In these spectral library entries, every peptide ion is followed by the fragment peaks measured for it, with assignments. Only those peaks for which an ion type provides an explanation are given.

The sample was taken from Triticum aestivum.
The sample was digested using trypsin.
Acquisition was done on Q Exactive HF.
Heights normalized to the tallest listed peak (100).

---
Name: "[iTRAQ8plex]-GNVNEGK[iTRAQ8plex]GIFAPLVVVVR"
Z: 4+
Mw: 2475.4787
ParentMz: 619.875
msms:
  - mz: 102.055
    intensity: 10
    ann: "imm. E"
  - mz: 141.102
    intensity: 9
    ann: "int. AP-CO"
  - mz: 158.092
    intensity: 6
    ann: "y1-NH3"
  - mz: 169.097
    intensity: 9
    ann: "int. AP"
  - mz: 171.149
    intensity: 7
    ann: "int. VV-CO"
  - mz: 175.119
    intensity: 31
    ann: "y1"
  - mz: 183.149
    intensity: 35
    ann: "int. PL-CO"
  - mz: 199.144
    intensity: 11
    ann: "int. VV"
  - mz: 211.144
    intensity: 34
    ann: "int. PL"
  - mz: 214.119
    intensity: 4
    ann: "int. NV"
  - mz: 244.093
    intensity: 7
    ann: "int. NE"
  - mz: 257.161
    intensity: 10
    ann: "y2-NH3"
  - mz: 274.188
    intensity: 6
    ann: "y2"
  - mz: 310.212
    intensity: 19
    ann: "int. PLV"
  - mz: 356.229
    intensity: 7
    ann: "y3-NH3"
  - mz: 362.229
    intensity: 17
    ann: "b1"
  - mz: 373.255
    intensity: 21
    ann: "y3"
  - mz: 391.268
    intensity: 18
    ann: "y7 2+"
  - mz: 409.281
    intensity: 10
    ann: "int. PLVV"
  - mz: 448.278
    intensity: 6
    ann: "a2"
  - mz: 472.323
    intensity: 48
    ann: "y4"
  - mz: 476.272
    intensity: 76
    ann: "b2"
  - mz: 490.326
    intensity: 5
    ann: "int. GK[iTRAQ8plex]"
  - mz: 508.348
    intensity: 5
    ann: "int. PLVVV"
  - mz: 547.346
    intensity: 24
    ann: "a3"
  - mz: 571.392
    intensity: 58
    ann: "y5"
  - mz: 575.340
    intensity: 39
    ann: "b3"
  - mz: 654.376
    intensity: 17
    ann: "b7 2+"
  - mz: 674.371
    intensity: 18
    ann: "b8-NH3 2+"
  - mz: 676.386
    intensity: 6
    ann: "int. EGK[iTRAQ8plex]G"
  - mz: 682.885
    intensity: 81
    ann: "b8 2+"
  - mz: 684.474
    intensity: 26
    ann: "y6"
  - mz: 689.383
    intensity: 20
    ann: "b4"
  - mz: 730.919
    intensity: 4
    ann: "b9-NH3 2+"
  - mz: 739.428
    intensity: 30
    ann: "b9 2+"
  - mz: 781.528
    intensity: 100
    ann: "y7"
  - mz: 812.960
    intensity: 23
    ann: "b10 2+"
  - mz: 818.422
    intensity: 8
    ann: "b5"
  - mz: 830.030
    intensity: 9
    ann: "y13 2+"
  - mz: 848.482
    intensity: 24
    ann: "b11 2+"
  - mz: 852.565
    intensity: 21
    ann: "y8"
  - mz: 875.448
    intensity: 10
    ann: "b6"
  - mz: 999.632
    intensity: 46
    ann: "y9"
  - mz: 1169.733
    intensity: 11
    ann: "y11"
Assignment confidence: almost certain, 99%

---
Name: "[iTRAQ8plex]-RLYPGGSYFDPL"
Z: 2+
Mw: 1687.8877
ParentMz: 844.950
msms:
  - mz: 136.075
    intensity: 39
    ann: "imm. Y"
  - mz: 229.154
    intensity: 100
    ann: "y2"
  - mz: 326.169
    intensity: 4
    ann: "y3-H2O"
  - mz: 344.181
    intensity: 10
    ann: "y3"
  - mz: 461.308
    intensity: 6
    ann: "b1"
  - mz: 474.779
    intensity: 10
    ann: "b6 2+"
  - mz: 509.291
    intensity: 7
    ann: "b7-H2O 2+"
  - mz: 518.294
    intensity: 19
    ann: "b7 2+"
  - mz: 546.397
    intensity: 4
    ann: "a2"
  - mz: 557.364
    intensity: 11
    ann: "b2-NH3"
  - mz: 590.819
    intensity: 5
    ann: "b8-H2O 2+"
  - mz: 599.827
    intensity: 12
    ann: "b8 2+"
  - mz: 709.462
    intensity: 15
    ann: "a3"
  - mz: 720.432
    intensity: 16
    ann: "b3-NH3"
  - mz: 730.874
    intensity: 56
    ann: "b10 2+"
  - mz: 737.453
    intensity: 19
    ann: "b3"
  - mz: 891.532
    intensity: 4
    ann: "b5"
  - mz: 948.549
    intensity: 7
    ann: "b6"
  - mz: 1007.585
    intensity: 10
    ann: "a7"
  - mz: 1017.568
    intensity: 12
    ann: "b7-H2O"
  - mz: 1035.579
    intensity: 16
    ann: "b7"
  - mz: 1317.722
    intensity: 18
    ann: "a9"
  - mz: 1345.710
    intensity: 9
    ann: "b9"
  - mz: 1460.742
    intensity: 39
    ann: "b10"
Assignment confidence: almost certain, 99%

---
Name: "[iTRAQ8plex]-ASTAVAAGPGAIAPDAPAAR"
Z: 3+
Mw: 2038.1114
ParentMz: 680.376
msms:
  - mz: 112.086
    intensity: 2
    ann: "imm. R-NH3"
  - mz: 127.086
    intensity: 8
    ann: "int. GP-CO"
  - mz: 141.102
    intensity: 5
    ann: "int. AP-CO"
  - mz: 143.081
    intensity: 2
    ann: "int. AA"
  - mz: 155.081
    intensity: 36
    ann: "int. GP"
  - mz: 169.097
    intensity: 6
    ann: "int. AP"
  - mz: 175.119
    intensity: 18
    ann: "y1"
  - mz: 200.103
    intensity: 3
    ann: "int. AAG"
  - mz: 212.102
    intensity: 23
    ann: "int. GPG"
  - mz: 213.087
    intensity: 7
    ann: "int. PD"
  - mz: 226.118
    intensity: 30
    ann: "int. AGP"
  - mz: 229.129
    intensity: 5
    ann: "y2-NH3"
  - mz: 240.134
    intensity: 5
    ann: "int. APA"
  - mz: 283.139
    intensity: 14
    ann: "int. AGPG"
  - mz: 284.124
    intensity: 9
    ann: "int. APD"
  - mz: 297.154
    intensity: 3
    ann: "int. AAGP"
  - mz: 305.211
    intensity: 3
    ann: "intact tag"
  - mz: 311.171
    intensity: 3
    ann: "int. APAA"
  - mz: 339.202
    intensity: 6
    ann: "int. PGAI"
  - mz: 349.185
    intensity: 7
    ann: "y7 2+"
  - mz: 355.160
    intensity: 3
    ann: "int. APDA"
  - mz: 376.246
    intensity: 16
    ann: "b1"
  - mz: 397.218
    intensity: 10
    ann: "y4-NH3"
  - mz: 410.239
    intensity: 4
    ann: "int. PGAIA"
  - mz: 414.245
    intensity: 18
    ann: "y4"
  - mz: 445.265
    intensity: 3
    ann: "b2-H2O"
  - mz: 463.277
    intensity: 9
    ann: "b2"
  - mz: 468.258
    intensity: 5
    ann: "y5-NH3"
  - mz: 485.282
    intensity: 100
    ann: "y5"
  - mz: 523.247
    intensity: 2
    ann: "int. PDAPAA"
  - mz: 546.312
    intensity: 8
    ann: "b3-H2O"
  - mz: 553.802
    intensity: 2
    ann: "y12 2+"
  - mz: 564.322
    intensity: 11
    ann: "b3"
  - mz: 583.283
    intensity: 2
    ann: "y6-NH3"
  - mz: 600.310
    intensity: 12
    ann: "y6"
  - mz: 607.366
    intensity: 6
    ann: "a4"
  - mz: 617.351
    intensity: 9
    ann: "b4-H2O"
  - mz: 635.361
    intensity: 57
    ann: "b4"
  - mz: 674.370
    intensity: 4
    ann: "precursor-H2O 3+"
  - mz: 697.361
    intensity: 80
    ann: "y7"
  - mz: 734.429
    intensity: 52
    ann: "b5"
  - mz: 751.369
    intensity: 3
    ann: "y8-NH3"
  - mz: 768.398
    intensity: 62
    ann: "y8"
  - mz: 805.467
    intensity: 47
    ann: "b6"
  - mz: 876.503
    intensity: 46
    ann: "b7"
  - mz: 881.481
    intensity: 29
    ann: "y9"
  - mz: 933.525
    intensity: 54
    ann: "b8"
  - mz: 952.522
    intensity: 10
    ann: "y10"
  - mz: 1009.540
    intensity: 10
    ann: "y11"
  - mz: 1087.612
    intensity: 3
    ann: "b10"
  - mz: 1106.591
    intensity: 17
    ann: "y12"
  - mz: 1130.637
    intensity: 2
    ann: "a11"
  - mz: 1158.635
    intensity: 8
    ann: "b11"
  - mz: 1163.608
    intensity: 6
    ann: "y13"
Assignment confidence: almost certain, 99%

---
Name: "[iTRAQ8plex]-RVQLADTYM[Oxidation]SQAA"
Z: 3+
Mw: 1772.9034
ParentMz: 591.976
msms:
  - mz: 101.071
    intensity: 21
    ann: "imm. Q"
  - mz: 112.087
    intensity: 8
    ann: "imm. R-NH3"
  - mz: 136.075
    intensity: 100
    ann: "imm. Y"
  - mz: 161.091
    intensity: 12
    ann: "y2"
  - mz: 305.209
    intensity: 25
    ann: "intact tag"
  - mz: 401.264
    intensity: 6
    ann: "b4 2+"
  - mz: 436.782
    intensity: 7
    ann: "b5 2+"
  - mz: 494.296
    intensity: 54
    ann: "b6 2+"
  - mz: 535.815
    intensity: 27
    ann: "b7-H2O 2+"
  - mz: 544.819
    intensity: 62
    ann: "b7 2+"
  - mz: 617.342
    intensity: 13
    ann: "b8-H2O 2+"
  - mz: 626.351
    intensity: 35
    ann: "b8 2+"
  - mz: 660.438
    intensity: 7
    ann: "a3"
  - mz: 699.867
    intensity: 9
    ann: "b9 2+"
  - mz: 987.588
    intensity: 15
    ann: "b6"
  - mz: 1070.623
    intensity: 7
    ann: "b7-H2O"
  - mz: 1071.610
    intensity: 6
    ann: "b7-NH3"
  - mz: 1088.641
    intensity: 12
    ann: "b7"
Assignment confidence: almost certain, 99%

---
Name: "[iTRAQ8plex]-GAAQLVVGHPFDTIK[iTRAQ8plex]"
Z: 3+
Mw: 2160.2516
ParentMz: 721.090
msms:
  - mz: 101.071
    intensity: 6
    ann: "imm. Q"
  - mz: 110.071
    intensity: 100
    ann: "imm. H"
  - mz: 305.209
    intensity: 20
    ann: "intact tag"
  - mz: 360.154
    intensity: 14
    ann: "int. PFD"
  - mz: 362.231
    intensity: 10
    ann: "b1"
  - mz: 433.267
    intensity: 16
    ann: "b2"
  - mz: 451.313
    intensity: 51
    ann: "y1"
  - mz: 504.305
    intensity: 18
    ann: "b3"
  - mz: 512.800
    intensity: 9
    ann: "y6 2+"
  - mz: 564.397
    intensity: 11
    ann: "y2"
  - mz: 569.337
    intensity: 9
    ann: "b9 2+"
  - mz: 632.362
    intensity: 57
    ann: "b4"
  - mz: 665.441
    intensity: 15
    ann: "y3"
  - mz: 745.447
    intensity: 49
    ann: "b5"
  - mz: 780.467
    intensity: 12
    ann: "y4"
  - mz: 844.516
    intensity: 35
    ann: "b6"
  - mz: 927.541
    intensity: 8
    ann: "y5"
  - mz: 943.579
    intensity: 19
    ann: "b7"
  - mz: 1000.606
    intensity: 32
    ann: "b8"
  - mz: 1024.592
    intensity: 44
    ann: "y6"
  - mz: 1137.662
    intensity: 9
    ann: "b9"
Assignment confidence: almost certain, 99%

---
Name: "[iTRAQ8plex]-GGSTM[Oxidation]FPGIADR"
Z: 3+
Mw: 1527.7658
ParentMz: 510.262
msms:
  - mz: 112.087
    intensity: 7
    ann: "imm. R-NH3"
  - mz: 158.091
    intensity: 11
    ann: "y1-NH3"
  - mz: 175.118
    intensity: 66
    ann: "y1"
  - mz: 268.164
    intensity: 9
    ann: "int. PGI"
  - mz: 273.118
    intensity: 5
    ann: "y2-NH3"
  - mz: 290.145
    intensity: 6
    ann: "y2"
  - mz: 305.208
    intensity: 31
    ann: "intact tag"
  - mz: 314.673
    intensity: 22
    ann: "y6 2+"
  - mz: 344.155
    intensity: 5
    ann: "y3-NH3"
  - mz: 361.181
    intensity: 12
    ann: "y3"
  - mz: 362.229
    intensity: 18
    ann: "b1"
  - mz: 419.251
    intensity: 19
    ann: "b2"
  - mz: 454.228
    intensity: 5
    ann: "int. PGIAD"
  - mz: 474.265
    intensity: 8
    ann: "y4"
  - mz: 478.289
    intensity: 6
    ann: "a3"
  - mz: 488.272
    intensity: 11
    ann: "b3-H2O"
  - mz: 506.283
    intensity: 10
    ann: "b3"
  - mz: 531.287
    intensity: 47
    ann: "y5"
  - mz: 589.321
    intensity: 45
    ann: "b4-H2O"
  - mz: 607.331
    intensity: 26
    ann: "b4"
  - mz: 611.312
    intensity: 6
    ann: "y6-NH3"
  - mz: 628.339
    intensity: 100
    ann: "y6"
  - mz: 690.365
    intensity: 15
    ann: "b5-CH4SO"
  - mz: 736.352
    intensity: 7
    ann: "b5-H2O"
  - mz: 754.362
    intensity: 20
    ann: "b5"
  - mz: 775.405
    intensity: 20
    ann: "y7"
  - mz: 901.430
    intensity: 5
    ann: "b6"
Assignment confidence: almost certain, 99%